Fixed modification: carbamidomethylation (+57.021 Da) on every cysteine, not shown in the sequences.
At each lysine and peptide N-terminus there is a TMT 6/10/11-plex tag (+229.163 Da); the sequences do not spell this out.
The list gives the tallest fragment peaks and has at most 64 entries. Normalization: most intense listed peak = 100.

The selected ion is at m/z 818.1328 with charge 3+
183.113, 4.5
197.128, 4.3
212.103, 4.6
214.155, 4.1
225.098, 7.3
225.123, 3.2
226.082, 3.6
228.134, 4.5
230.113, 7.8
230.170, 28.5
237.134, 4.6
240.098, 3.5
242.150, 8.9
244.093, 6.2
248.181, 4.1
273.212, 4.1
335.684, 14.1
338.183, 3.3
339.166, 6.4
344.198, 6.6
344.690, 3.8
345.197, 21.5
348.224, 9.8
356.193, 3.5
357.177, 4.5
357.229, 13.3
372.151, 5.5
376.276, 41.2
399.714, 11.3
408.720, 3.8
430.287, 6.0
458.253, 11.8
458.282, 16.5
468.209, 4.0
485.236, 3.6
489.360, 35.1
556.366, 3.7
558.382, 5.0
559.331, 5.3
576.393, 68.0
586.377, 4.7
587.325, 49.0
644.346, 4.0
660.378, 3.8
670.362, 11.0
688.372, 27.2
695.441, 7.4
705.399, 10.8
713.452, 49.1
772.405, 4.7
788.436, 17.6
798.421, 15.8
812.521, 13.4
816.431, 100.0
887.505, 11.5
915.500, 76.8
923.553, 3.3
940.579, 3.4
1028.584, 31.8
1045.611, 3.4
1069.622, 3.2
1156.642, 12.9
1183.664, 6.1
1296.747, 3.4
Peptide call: DLETQVIQLNEQVHSLK
Confidence in the match: 99%
Molecular formula: C102[13C]8H184N26[15N]2O34 | Error: +1.1 ppm | Matched intensity: 88% | Measured neutral mass: 2451.377 Da
Matched peaks: 212.103 internal TQ-H2O; 214.155 internal IQ-CO; 225.098 internal HS; 226.082 internal NE-H2O; 228.134 internal QV; 230.113 internal TQ; 230.170 cleaved tag; 237.134 internal VH; 242.150 internal IQ; 244.093 internal NE; 338.183 internal HSL; 339.166 internal LNE-H2O; 345.197 b1; 348.224 y4-H2O++; 356.193 internal QLN; 357.177 internal LNE; 357.229 y4++; 372.151 internal NEQ; 376.276 y1; 430.287 a2; 458.282 b2; 485.236 internal QLNE; 489.360 y2; 558.382 y3-H2O; 559.331 a3; 576.393 y3; 587.325 b3; 660.378 a4; 670.362 b4-H2O; 688.372 b4; 695.441 y4-H2O; 713.452 y4; 788.436 a5; 798.421 b5-H2O; 812.521 y5; 816.431 b5; 887.505 a6; 915.500 b6; 923.553 y6-NH3; 940.579 y6; 1028.584 b7; 1069.622 y7; 1156.642 b8; 1183.664 y8; 1296.747 y9

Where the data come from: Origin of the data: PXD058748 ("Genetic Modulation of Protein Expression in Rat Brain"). The origin of the sample is Rattus norvegicus. Conditions of this sample: material: whole brain. Protein cleavage by trypsin. The mass spectrometer used was Orbitrap Fusion, with HCD as the fragmentation method.